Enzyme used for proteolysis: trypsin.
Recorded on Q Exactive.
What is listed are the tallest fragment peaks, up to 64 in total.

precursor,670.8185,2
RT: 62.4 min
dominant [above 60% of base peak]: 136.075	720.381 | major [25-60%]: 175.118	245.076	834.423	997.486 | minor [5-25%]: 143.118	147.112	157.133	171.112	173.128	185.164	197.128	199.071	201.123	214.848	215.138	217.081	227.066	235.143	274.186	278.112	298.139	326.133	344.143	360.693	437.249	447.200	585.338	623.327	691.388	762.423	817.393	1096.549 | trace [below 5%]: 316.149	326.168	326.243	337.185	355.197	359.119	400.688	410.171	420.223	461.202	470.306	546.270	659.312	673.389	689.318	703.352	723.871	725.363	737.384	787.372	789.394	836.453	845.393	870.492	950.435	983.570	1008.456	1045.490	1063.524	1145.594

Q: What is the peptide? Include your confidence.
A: EDVYNPWYVR
Assignment confidence: 0.99

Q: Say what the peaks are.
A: y1 (175.118), y2 (274.186), y3 (437.249), y4 (623.327), y5 (720.381), y5++ (360.693), y6 (834.423), y7 (997.486), y8 (1096.549), b2 (245.076), b3 (344.143), y3-NH3 (420.223), y5-NH3 (703.352), y6-NH3 (817.393), b2-H2O (227.066), b3-H2O (326.133), a2 (217.081), a3 (316.149), internal YN (278.112), internal PWY (447.200), internal PWYV (546.270), Y immonium (136.075)

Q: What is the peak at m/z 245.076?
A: m/z 245.076 is identified as b2, representing the first 2 residues (ED), charge 1+.

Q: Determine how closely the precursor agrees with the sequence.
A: Using the theoretical m/z of 670.8171, one obtains an error of +2.0 ppm.

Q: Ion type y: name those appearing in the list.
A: y1, y2, y3, y4, y5, y6, y7 and y8.